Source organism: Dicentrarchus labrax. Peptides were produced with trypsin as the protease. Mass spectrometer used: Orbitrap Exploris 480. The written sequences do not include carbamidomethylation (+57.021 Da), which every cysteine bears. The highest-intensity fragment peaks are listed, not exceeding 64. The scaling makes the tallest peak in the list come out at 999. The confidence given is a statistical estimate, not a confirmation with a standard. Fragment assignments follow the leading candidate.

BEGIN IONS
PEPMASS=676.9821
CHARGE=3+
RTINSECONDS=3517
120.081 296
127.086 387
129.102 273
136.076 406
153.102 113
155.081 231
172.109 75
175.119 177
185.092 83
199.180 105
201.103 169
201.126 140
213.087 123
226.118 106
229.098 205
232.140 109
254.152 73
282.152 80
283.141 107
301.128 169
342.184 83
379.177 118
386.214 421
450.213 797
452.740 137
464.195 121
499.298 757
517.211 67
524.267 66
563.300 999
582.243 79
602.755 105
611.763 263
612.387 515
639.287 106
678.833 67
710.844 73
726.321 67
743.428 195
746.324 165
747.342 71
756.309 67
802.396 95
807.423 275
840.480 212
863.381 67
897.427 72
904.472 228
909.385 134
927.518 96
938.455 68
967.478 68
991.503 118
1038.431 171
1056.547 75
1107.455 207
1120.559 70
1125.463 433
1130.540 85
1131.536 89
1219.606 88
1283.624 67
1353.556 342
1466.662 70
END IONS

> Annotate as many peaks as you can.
{"175.119": "y1", "232.140": "y2", "379.177": "y3", "450.213": "y4", "563.300": "y5", "282.152": "y5²⁺", "807.423": "y7", "904.472": "y8", "452.740": "y8²⁺", "991.503": "y9", "1120.559": "y10", "1283.624": "y11", "710.844": "y12²⁺", "155.081": "b2", "283.141": "b3", "746.324": "b6", "909.385": "b7", "1038.431": "b8", "1125.463": "b9", "611.763": "b10²⁺", "1353.556": "b11", "386.214": "y4-CH4SO", "499.298": "y5-CH4SO", "612.387": "y6-CH4SO", "743.428": "y7-CH4SO", "840.480": "y8-CH4SO", "1056.547": "y10-CH4SO", "1219.606": "y11-CH4SO", "1107.455": "b9-H2O", "602.755": "b10-H2O²⁺", "127.086": "a2", "185.092": "int(SP)", "226.118": "int(PQ)", "229.098": "int(PM)", "301.128": "int(YH)", "342.184": "int(PMI)", "464.195": "int(YYH)", "136.076": "imm Y"}

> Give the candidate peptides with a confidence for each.
GPQYYHYESPMILAM(+15.99)GR
Chance of being right: 0.99
Other candidates: none

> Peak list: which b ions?
b2, b3, b6, b7, b8, b9, b10 and b11.

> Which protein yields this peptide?
Hemopexin (hpxb, A0A8C4HWD1), residues 416 to 432; number of other genes with the same peptide: 1.

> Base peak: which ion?
m/z 563.300: y5, the last 5 residues (LAMGR), charge 1+.